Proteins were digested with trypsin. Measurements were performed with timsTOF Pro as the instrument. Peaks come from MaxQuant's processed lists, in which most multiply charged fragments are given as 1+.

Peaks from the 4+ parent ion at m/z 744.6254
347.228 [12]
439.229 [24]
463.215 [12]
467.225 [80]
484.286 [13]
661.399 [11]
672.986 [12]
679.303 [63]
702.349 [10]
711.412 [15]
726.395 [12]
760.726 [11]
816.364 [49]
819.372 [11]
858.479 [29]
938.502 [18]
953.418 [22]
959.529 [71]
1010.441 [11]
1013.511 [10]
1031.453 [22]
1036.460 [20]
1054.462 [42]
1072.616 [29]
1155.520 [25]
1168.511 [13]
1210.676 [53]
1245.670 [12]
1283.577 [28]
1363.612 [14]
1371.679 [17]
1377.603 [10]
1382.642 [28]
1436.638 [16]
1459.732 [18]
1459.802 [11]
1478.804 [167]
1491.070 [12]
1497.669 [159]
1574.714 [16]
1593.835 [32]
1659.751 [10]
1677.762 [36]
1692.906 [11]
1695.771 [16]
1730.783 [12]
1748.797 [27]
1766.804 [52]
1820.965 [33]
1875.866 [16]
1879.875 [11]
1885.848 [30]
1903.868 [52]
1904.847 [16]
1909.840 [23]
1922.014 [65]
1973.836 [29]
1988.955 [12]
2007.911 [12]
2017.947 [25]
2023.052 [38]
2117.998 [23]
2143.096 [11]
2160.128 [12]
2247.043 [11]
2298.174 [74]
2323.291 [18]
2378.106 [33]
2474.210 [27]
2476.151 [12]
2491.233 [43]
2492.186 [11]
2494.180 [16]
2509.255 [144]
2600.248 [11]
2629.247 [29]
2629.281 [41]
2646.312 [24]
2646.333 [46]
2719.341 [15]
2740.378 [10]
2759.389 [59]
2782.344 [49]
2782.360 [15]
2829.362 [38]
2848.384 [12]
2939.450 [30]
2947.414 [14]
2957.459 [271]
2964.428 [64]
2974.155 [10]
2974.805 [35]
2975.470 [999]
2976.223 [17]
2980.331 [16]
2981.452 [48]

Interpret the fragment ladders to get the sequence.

Precursor (4+) at m/z 744.6254: neutral mass 2974.472 Da.

y series from the C-terminal end, starting value H2O + H+ (19.018):
y 347.228: +328.210 = unidentified residues
y 484.286: +137.058 = H
y 711.412: +227.126 = perhaps A + R, or L/I + N, or Q + V (order unknown)
y 858.479: +147.067 = F
y 959.529: +101.050 = T
y 1072.616: +113.087 = L/I
y 1478.804: +406.188 = unidentified residues
y 1593.835: +115.031 = D
y 1692.906: +99.071 = V
y 1820.965: +128.059 = Q
y 1922.014: +101.049 = T
y 2023.052: +101.038 = T
y 2160.128: +137.076 = H
y 2509.255: +349.127 = perhaps W + Y (order unknown)
y 2646.312: +137.057 = H
y 2759.389: +113.077 = L/I
End of the y ladder to MH+: 216.09 = perhaps D + T, or E + S (order unknown)

b ladder (N-terminus first), start = proton (1.007):
b 467.225: +466.218 = unidentified residues
b 679.303: +212.078 = perhaps D + P (order unknown)
b 816.364: +137.061 = H
b 953.418: +137.054 = H
b 1054.462: +101.044 = T
b 1155.520: +101.058 = T
b 1283.577: +128.057 = Q
b 1382.642: +99.065 = V
b 1497.669: +115.027 = D
b 1695.771: +198.102 = perhaps P + T (order unknown)
b 1766.804: +71.033 = A
b 1903.868: +137.064 = H
b 2117.998: +214.130 = perhaps L/I + T (order unknown)
b 2492.186: +374.188 = unidentified residues
b 2629.247: +137.061 = H
b 2829.362: +200.115 = perhaps L/I + S, or T + V (order unknown)
The gap from the last b ion to the whole peptide (MH+, less water) is 128.11, which corresponds to K

Reading, N- to C-terminus: [216.09 Da]LH[212.078 Da]HHTTQVD[198.102 Da]AHLTF[227.126 Da]H[200.115 Da]K (unresolved stretches are given as masses). L stands for leucine or isoleucine, which have the same mass.

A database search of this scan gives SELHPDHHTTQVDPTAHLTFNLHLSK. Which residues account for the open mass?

- SE: calculated 216.075, observed 216.09
- PD: calculated 212.080, observed 212.078
- PT: calculated 198.100, observed 198.102
- NL: calculated 227.127, observed 227.126
- LS: calculated 200.116, observed 200.115
Total: 2974.469 Da calculated, 2974.472 Da from the precursor.

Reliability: 99%
Annotated peaks:
m/z 347.23: y3 +LSK
m/z 484.29: y4 +H
m/z 711.41: y6 +NL
m/z 858.48: y7 +F
m/z 959.53: y8 +T
m/z 1072.62: y9 +L
m/z 1478.80: y13
m/z 1593.84: y14 +D
m/z 1692.91: y15 +V
m/z 1820.97: y16 +Q
m/z 1922.01: y17 +T
m/z 2023.05: y18 +T
m/z 2160.13: y19 +H
m/z 2509.26: y22 +PDH
m/z 2646.31: y23 +H
m/z 2759.39: y24 +L
m/z 467.23: b4
m/z 679.30: b6 +PD
m/z 816.36: b7 +H
m/z 953.42: b8 +H
m/z 1054.46: b9 +T
m/z 1155.52: b10 +T
m/z 1283.58: b11 +Q
m/z 1382.64: b12 +V
m/z 1497.67: b13 +D
m/z 1695.77: b15 +PT
m/z 1766.80: b16 +A
m/z 1903.87: b17 +H
m/z 672.99: b18^3+ +L
m/z 2118.00: b19 +T
m/z 2492.19: b22 +FNL
m/z 2629.25: b23 +H
m/z 1371.68: b24^2+ +L
m/z 2829.36: b25 +S
m/z 2143.10: y19-17
m/z 2491.23: y22-18
m/z 2629.28: y23-17
m/z 1036.46: b9-18
m/z 1677.76: b15-18
m/z 1748.80: b16-18
m/z 1885.85: b17-18
m/z 2247.04: b20-18
m/z 2474.21: b22-18
m/z 439.23: a4
m/z 1875.87: a17
m/z 2975.47: precursor